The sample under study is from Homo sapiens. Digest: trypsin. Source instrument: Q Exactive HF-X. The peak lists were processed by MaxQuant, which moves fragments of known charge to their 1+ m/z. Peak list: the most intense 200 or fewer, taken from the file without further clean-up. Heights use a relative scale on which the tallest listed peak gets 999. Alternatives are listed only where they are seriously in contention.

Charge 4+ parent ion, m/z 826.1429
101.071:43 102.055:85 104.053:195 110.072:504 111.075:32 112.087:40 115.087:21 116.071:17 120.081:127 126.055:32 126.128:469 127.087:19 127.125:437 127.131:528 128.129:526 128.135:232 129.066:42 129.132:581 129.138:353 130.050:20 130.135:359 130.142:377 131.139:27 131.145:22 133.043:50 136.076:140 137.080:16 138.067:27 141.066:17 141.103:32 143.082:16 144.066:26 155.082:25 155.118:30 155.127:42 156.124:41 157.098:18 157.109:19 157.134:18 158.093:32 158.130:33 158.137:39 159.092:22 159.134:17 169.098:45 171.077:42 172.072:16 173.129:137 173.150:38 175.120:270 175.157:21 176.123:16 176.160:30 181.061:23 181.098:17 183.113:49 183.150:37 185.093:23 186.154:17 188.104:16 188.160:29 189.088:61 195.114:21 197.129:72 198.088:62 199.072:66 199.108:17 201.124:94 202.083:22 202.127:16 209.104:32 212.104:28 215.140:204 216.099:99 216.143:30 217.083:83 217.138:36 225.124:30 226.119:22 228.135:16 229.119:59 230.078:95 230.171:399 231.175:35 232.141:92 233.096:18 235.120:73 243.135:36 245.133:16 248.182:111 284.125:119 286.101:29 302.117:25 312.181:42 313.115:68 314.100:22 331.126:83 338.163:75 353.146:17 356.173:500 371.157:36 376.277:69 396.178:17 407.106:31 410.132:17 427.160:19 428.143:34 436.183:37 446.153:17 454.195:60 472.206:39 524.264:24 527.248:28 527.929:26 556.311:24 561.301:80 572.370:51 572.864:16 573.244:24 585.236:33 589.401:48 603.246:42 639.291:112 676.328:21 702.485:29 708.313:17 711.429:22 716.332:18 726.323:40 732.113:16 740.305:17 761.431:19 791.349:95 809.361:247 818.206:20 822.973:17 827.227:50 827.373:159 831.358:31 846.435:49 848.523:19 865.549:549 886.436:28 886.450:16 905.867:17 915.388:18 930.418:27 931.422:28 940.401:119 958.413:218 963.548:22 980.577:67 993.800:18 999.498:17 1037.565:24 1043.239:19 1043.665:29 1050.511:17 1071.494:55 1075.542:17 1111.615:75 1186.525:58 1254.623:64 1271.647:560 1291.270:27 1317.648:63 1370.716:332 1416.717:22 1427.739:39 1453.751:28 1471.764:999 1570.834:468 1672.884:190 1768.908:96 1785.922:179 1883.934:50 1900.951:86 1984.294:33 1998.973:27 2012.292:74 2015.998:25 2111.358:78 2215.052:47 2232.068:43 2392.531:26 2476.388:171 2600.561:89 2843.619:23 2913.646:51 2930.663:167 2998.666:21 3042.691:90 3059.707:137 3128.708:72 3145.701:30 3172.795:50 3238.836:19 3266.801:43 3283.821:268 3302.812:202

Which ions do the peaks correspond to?
175.120 y1; 232.141 y2; 589.401 y3; 702.485 y4; 865.549 y5; 980.577 y6; 1111.615 y7; 556.311 y7^2; 1271.647 y8; 1370.716 y9; 1471.764 y10; 1570.834 y11; 1785.922 y13; 1900.951 y14; 356.173 b3; 524.264 b5; 639.291 b6; 726.323 b7; 958.413 b9; 1071.494 b10; 1186.525 b11; 157.109 y1-H2O; 158.093 y1-NH3; 572.370 y3-NH3; 848.523 y5-NH3; 963.548 y6-NH3; 1254.623 y8-NH3; 1453.751 y10-H2O; 1768.908 y13-NH3; 1883.934 y14-NH3; 338.163 b3-H2O; 708.313 b7-H2O; 809.361 b8-H2O; 940.401 b9-H2O; 527.248 b10-H2O^2; 930.418 a9; 141.103 internal PA-CO; 169.098 internal PA; 171.077 internal ST-H2O; 173.129 internal TV-CO; 183.113 internal TV-H2O; 188.104 internal TN-CO; 189.088 internal ST; 198.088 internal TN-H2O; 199.072 internal DT-H2O; 201.124 internal TV; 202.083 internal ND-CO; 209.104 internal AH; 216.099 internal TN; 217.083 internal DT; 217.138 internal MI-CO; 229.119 internal ID; 230.078 internal ND; 233.096 internal TM; 235.120 internal HP; 245.133 internal MI; 284.125 internal PAD; 313.115 internal DTN-H2O; 331.126 internal DTN; 371.157 internal PADS; 407.106 internal C[Carbamidomethyl]MD; 446.153 internal DTND; 472.206 internal PADST; 603.246 internal PADSTM; 104.053 immonium M; 110.072 immonium H; 112.087 immonium R-NH3; 120.081 immonium F; 133.043 immonium C(cam); 136.076 immonium Y; 230.171 tag ion; 126.128 reporter; 127.125 reporter; 127.131 reporter; 128.129 reporter; 128.135 reporter; 129.132 reporter; 129.138 reporter; 130.135 reporter; 130.142 reporter; 131.139 reporter; 131.145 reporter; 111.075 immonium H iso1; 137.080 immonium Y iso1; 176.123 y1 iso1; 202.127 internal TV iso1; 231.175 tag ion iso1; 931.422 a9 iso1

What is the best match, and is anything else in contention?
#1 FAHPADSTMIDTNDNTVTVC[Carbamidomethyl]MDYIK[TMT6plex]GR | almost certain, 99%

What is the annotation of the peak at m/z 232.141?
m/z: 232.141 | Ion: y2 | Description: the last 2 residues (GR), charge 1+

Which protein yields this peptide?
Muscleblind-like protein 1 (MBNL1, Q9NR56), residues 202 to 228.

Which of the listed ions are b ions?
b3, b5, b6, b7, b9, b10 and b11.

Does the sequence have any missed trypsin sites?
The enzyme failed to cut after K25, giving a count of 1.